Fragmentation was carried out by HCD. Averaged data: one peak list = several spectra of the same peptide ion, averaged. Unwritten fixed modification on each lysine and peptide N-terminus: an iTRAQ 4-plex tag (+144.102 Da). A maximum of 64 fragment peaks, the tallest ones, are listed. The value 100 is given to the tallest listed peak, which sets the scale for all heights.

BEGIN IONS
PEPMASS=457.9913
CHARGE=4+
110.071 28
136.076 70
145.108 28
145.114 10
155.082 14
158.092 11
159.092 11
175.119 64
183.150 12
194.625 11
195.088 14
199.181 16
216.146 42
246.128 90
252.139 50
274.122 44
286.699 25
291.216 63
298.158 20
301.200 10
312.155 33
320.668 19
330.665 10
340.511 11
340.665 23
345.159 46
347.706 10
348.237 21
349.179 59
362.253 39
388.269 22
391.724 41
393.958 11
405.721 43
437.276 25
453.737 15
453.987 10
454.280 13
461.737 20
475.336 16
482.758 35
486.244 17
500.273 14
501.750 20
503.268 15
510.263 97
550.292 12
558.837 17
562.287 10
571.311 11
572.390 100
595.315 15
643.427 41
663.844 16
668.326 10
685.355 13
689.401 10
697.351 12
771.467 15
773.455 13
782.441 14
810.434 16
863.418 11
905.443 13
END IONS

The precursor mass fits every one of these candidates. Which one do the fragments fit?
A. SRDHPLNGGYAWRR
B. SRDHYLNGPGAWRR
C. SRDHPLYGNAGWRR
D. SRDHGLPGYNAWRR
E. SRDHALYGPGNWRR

D, i.e. SRDHGLPGYNAWRR. Matched b and y ions stand at 8 for A, 7 for B, 7 for C, 15 for D and 8 for E.

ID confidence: 99%
Assigned peaks: 110.071 [H immonium], 136.076 [Y immonium], 145.108 [whole tag], 155.082 [int PG], 158.092 [y1-NH3], 159.092 [W immonium], 175.119 [y1], 194.625 [b2++], 195.088 [int HG], 252.139 [b3++], 312.155 [b4-NH3++], 320.668 [b4++], 340.511 [y8+++], 340.665 [b5-NH3++], 349.179 [b5++], 405.721 [b6++], 453.737 [p-NH3++++], 453.987 [p-NH3++++ M+1], 461.737 [y7++], 482.758 [b8++], 486.244 [b3-NH3], 500.273 [y3-NH3], 501.750 [y8-NH3++], 503.268 [b3], 510.263 [y8++], 571.311 [y4-NH3], 595.315 [y10++], 663.844 [y11++], 685.355 [y5-NH3], 697.351 [b5], 782.441 [a6], 810.434 [b6], 905.443 [y7-NH3]